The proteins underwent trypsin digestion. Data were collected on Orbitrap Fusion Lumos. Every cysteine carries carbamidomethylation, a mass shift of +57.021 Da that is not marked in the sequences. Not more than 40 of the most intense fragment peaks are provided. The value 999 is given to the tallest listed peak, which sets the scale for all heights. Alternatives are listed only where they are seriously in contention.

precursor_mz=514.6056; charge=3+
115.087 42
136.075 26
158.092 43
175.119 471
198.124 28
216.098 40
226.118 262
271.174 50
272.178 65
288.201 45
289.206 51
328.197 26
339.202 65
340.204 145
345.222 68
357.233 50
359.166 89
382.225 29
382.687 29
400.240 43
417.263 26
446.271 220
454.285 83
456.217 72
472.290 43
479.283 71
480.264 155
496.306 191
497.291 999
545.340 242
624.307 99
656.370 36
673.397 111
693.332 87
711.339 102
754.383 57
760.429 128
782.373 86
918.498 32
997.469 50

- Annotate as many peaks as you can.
  175.119: y1 | 288.201: y2 | 345.222: y3 | 446.271: y4 | 545.340: y5 | 673.397: y6 | 760.429: y7 | 918.498: y9 | 359.166: b3 | 456.217: b4 | 624.307: b6 | 711.339: b7 | 782.373: b8 | 997.469: b10 | 158.092: y1-NH3 | 271.174: y2-NH3 | 328.197: y3-NH3 | 656.370: y6-NH3 | 693.332: b7-H2O | 382.687: b8-H2O++ | 754.383: a8 | 216.098: SQ internal

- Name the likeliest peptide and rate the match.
  SRDPPASASQVTGIR
Match confidence: 99%

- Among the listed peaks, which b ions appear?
  b3, b4, b6, b7, b8 and b10.

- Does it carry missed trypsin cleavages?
  1 missed: after R2.

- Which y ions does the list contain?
  y1, y2, y3, y4, y5, y6, y7 and y9.

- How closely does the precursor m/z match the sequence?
  We calculate m/z 514.6059, so the error is -0.5 ppm.